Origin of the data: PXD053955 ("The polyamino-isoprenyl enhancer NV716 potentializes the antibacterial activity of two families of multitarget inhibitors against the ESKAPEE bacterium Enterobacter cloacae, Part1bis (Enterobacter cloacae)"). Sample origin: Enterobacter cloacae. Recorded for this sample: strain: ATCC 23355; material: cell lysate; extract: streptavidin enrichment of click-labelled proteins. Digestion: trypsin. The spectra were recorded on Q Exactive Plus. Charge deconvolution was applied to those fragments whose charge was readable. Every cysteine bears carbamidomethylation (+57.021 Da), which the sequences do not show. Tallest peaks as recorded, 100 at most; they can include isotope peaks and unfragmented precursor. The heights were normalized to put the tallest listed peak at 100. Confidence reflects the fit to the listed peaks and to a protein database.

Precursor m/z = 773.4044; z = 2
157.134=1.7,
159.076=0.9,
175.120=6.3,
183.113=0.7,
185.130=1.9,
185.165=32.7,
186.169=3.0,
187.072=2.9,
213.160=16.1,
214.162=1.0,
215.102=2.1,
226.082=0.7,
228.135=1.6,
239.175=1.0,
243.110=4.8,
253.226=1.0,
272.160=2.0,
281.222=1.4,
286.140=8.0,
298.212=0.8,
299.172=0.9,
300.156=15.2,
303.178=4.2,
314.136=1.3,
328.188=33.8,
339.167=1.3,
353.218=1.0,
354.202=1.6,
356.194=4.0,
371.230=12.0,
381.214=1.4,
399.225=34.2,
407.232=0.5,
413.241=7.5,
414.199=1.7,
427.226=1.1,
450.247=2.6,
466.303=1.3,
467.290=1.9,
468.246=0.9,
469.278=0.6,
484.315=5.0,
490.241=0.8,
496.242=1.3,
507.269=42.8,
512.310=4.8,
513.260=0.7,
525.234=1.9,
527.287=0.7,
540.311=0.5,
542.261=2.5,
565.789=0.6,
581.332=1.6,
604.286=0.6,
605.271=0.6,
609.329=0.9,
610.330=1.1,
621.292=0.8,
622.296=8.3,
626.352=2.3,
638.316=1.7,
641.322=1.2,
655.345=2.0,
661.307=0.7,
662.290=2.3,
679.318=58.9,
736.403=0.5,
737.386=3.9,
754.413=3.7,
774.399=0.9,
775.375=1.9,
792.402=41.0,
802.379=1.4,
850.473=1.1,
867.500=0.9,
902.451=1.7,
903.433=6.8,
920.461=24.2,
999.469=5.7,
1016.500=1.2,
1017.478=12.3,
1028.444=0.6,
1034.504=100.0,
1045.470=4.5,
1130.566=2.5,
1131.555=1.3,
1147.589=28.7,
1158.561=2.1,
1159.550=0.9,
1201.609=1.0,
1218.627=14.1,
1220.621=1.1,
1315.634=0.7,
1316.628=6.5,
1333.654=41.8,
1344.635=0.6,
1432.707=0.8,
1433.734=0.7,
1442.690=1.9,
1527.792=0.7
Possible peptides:
1. LVDAINQLGDGFQR	0.99
Modified residues: none; Cleavages seen: 12 of 13; Neutral mass: 1544.794 Da
Fragment annotation:
- 175.120: y(1)
- 303.178: y(2)
- 450.247: y(3)
- 507.269: y(4)
- 622.296: y(5)
- 679.318: y(6)
- 792.402: y(7)
- 920.461: y(8)
- 1034.504: y(9)
- 1147.589: y(10)
- 1218.627: y(11)
- 1333.654: y(12)
- 213.160: b(2)
- 328.188: b(3)
- 399.225: b(4)
- 512.310: b(5)
- 626.352: b(6)
- 754.413: b(7)
- 867.500: b(8)
- 490.241: y(4)-NH3
- 604.286: y(5)-H2O
- 605.271: y(5)-NH3
- 661.307: y(6)-H2O
- 662.290: y(6)-NH3
- 775.375: y(7)-NH3
- 902.451: y(8)-H2O
- 903.433: y(8)-NH3
- 1016.500: y(9)-H2O
- 1017.478: y(9)-NH3
- 1130.566: y(10)-NH3
- 565.789: y(10)-NH3^2
- 1201.609: y(11)-NH3
- 1315.634: y(12)-H2O
- 1316.628: y(12)-NH3
- 381.214: b(4)-H2O
- 609.329: b(6)-NH3
- 736.403: b(7)-H2O
- 737.386: b(7)-NH3
- 850.473: b(8)-NH3
- 185.165: a(2)
- 371.230: a(4)
- 484.315: a(5)
- 157.134: AI-CO internal
- 159.076: DA-CO internal
- 185.130: AI internal
- 187.072: DA internal
- 215.102: VD internal
- 228.135: IN internal
- 243.110: NQ internal
- 286.140: VDA internal
- 299.172: AIN internal
- 300.156: DAI internal
- 356.194: INQ internal
- 414.199: DAIN internal
- 469.278: INQL internal
- 186.169: a(2)+i
- 214.162: b(2)+i